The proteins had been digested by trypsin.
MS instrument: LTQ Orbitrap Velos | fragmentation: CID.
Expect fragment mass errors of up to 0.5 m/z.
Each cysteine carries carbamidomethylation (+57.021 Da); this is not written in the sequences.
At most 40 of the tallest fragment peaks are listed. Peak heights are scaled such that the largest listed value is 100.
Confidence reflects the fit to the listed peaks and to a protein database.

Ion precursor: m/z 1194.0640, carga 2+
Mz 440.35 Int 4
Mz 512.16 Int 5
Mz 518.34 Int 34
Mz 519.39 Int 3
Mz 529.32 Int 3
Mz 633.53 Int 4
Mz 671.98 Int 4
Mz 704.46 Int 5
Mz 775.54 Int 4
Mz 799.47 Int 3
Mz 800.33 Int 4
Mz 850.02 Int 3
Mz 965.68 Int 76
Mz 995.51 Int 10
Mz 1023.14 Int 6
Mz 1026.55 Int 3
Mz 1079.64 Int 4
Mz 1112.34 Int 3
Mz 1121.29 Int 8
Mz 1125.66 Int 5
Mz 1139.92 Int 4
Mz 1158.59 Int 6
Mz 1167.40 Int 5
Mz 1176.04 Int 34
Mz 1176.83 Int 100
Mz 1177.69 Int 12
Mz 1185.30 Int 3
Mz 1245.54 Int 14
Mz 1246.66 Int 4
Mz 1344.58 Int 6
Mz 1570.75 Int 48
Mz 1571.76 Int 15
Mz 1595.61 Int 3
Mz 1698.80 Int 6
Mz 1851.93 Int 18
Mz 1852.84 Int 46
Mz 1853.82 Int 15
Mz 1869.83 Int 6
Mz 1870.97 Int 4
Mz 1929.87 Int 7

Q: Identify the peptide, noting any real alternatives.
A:
#1 QTLDACKPEVSYGYAADGNSIK - 99%

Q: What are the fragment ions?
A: 518.34 -> y5; 704.46 -> y7 +AD; 775.54 -> y8 +A; 995.51 -> y10 +GY; 1158.59 -> y11 +Y; 1245.54 -> y12 +S; 1344.58 -> y13 +V; 1570.75 -> y15 +PE; 1698.80 -> y16 +K; 850.02 -> y16++; 1929.87 -> y18 +AC; 965.68 -> y18++; 1023.14 -> y19++ +D; 1079.64 -> y20++ +L; 529.32 -> b5; 1869.83 -> b17; 440.35 -> b4-H2O; 512.16 -> b5-NH3; 799.47 -> b7-H2O; 800.33 -> b7-NH3; 1026.55 -> b9-NH3; 1125.66 -> b10-NH3; 1595.61 -> b14-NH3; 1851.93 -> b17-H2O; 1852.84 -> b17-NH3; 1185.30 -> precursor-H2O++; 519.39 -> y5 13C; 1246.66 -> y12 13C; 1571.76 -> y15 13C; 1853.82 -> b17-NH3 13C; 1870.97 -> b17 13C